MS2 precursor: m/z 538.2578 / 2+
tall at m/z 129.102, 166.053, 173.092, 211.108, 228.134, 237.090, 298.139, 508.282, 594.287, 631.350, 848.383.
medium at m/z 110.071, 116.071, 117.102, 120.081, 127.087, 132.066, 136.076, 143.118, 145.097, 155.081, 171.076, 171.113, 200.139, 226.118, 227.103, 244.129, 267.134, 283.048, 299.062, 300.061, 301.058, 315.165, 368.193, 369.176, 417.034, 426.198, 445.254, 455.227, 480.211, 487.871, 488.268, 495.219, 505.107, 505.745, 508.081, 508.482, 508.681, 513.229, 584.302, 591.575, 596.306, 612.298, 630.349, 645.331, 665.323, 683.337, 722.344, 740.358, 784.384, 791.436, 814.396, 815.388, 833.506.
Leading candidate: VQPEAAGSVAM(ox)
Conf.: confident, 99%
Competing matches: none
Precursor error: -0.5 ppm
Share of listed intensity explained: 45%
From protein: Serine/threonine-protein phosphatase 6 regulatory subunit 3 (PPP6R3, Q5H9R7)
Protein positions: 763-773
Protein's organism: Homo sapiens
Precursor neutral mass: 1074.501 Da
Order not fixed by the main ion series: V1-Q2, P3-A6, G7-S8
Ion assignments:
- 166.053: y1
- 237.090: y2
- 228.134: b2
- 848.383: y9
- 298.139: int PEA
- 211.108: b2-NH3
- 173.092: y2-CH4SO
- 513.229: int PEAAGS
- 369.176: int PEAA
- 722.344: b8-H2O
- 784.384: y9-CH4SO
- 226.118: int GSV-H2O
- 426.198: int QPEA
- 596.306: b6
- 740.358: b8
- 480.211: y5
- 315.165: int AGSV
- 244.129: int GSV
- 200.139: a2

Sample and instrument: This one is from Homo sapiens. Conditions of this sample: extract: HLA-I bound peptides (immunoprecipitation). The workflow contained no protease digestion step. Peptides were fragmented with HCD and the spectra were recorded on Orbitrap Fusion Lumos.